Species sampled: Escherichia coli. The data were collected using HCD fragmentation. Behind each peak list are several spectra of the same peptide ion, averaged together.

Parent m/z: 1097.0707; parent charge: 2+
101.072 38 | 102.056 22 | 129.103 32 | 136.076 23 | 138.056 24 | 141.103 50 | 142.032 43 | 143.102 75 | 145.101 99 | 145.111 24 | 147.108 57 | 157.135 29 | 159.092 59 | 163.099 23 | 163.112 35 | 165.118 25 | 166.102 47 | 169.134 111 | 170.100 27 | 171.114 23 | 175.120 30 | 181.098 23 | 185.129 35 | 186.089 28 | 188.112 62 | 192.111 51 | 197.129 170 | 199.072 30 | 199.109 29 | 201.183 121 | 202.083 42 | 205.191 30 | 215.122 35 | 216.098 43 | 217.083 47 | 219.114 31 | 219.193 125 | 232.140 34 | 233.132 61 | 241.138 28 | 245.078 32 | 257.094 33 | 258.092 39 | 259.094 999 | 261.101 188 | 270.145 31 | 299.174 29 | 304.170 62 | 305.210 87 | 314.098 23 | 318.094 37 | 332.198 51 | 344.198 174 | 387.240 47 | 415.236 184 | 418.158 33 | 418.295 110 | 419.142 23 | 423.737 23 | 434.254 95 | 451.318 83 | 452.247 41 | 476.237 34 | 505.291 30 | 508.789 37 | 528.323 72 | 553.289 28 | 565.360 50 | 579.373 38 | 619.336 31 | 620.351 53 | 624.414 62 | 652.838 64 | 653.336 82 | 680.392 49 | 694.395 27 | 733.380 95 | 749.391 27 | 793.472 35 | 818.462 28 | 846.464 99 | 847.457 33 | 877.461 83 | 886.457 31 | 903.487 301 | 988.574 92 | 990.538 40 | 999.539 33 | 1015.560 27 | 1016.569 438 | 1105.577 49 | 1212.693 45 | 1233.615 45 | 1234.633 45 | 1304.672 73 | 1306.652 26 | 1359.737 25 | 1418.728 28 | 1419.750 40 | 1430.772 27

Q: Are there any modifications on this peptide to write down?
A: The answer is yes: an iTRAQ 8-plex tag on the N-terminus.

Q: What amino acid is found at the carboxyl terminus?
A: D, aspartate.

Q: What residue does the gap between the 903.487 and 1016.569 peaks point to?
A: The residue mass of leucine or isoleucine (L/I) is 113.084, which matches the gap of 113.082.

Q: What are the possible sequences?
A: (itraq8)-EANNLGIPVFAIVDTNSD (0.99)

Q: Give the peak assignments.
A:
- 1016.569: b7
- 903.487: b6
- 846.464: b5
- 434.254: b1
- 733.380: b4
- 988.574: a7
- 305.210: tag ion
- 1212.693: b9
- 318.094: y3-NH3
- 999.539: b7-NH3
- 847.457: b5 isotope
- 418.158: y4-H2O
- 886.457: b6-NH3
- 619.336: b3
- 505.291: b2
- 818.462: a5
- 419.142: y4-NH3
- 102.056: E immonium

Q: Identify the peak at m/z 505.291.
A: The signal at m/z 505.291 is annotated b2: the first 2 residues (EA), charge 1+.

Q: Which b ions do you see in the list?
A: b1, b2, b3, b4, b5, b6, b7 and b9.

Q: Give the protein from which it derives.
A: Small ribosomal subunit protein uS2 (rpsB, P0A7V0), residues 175 to 192.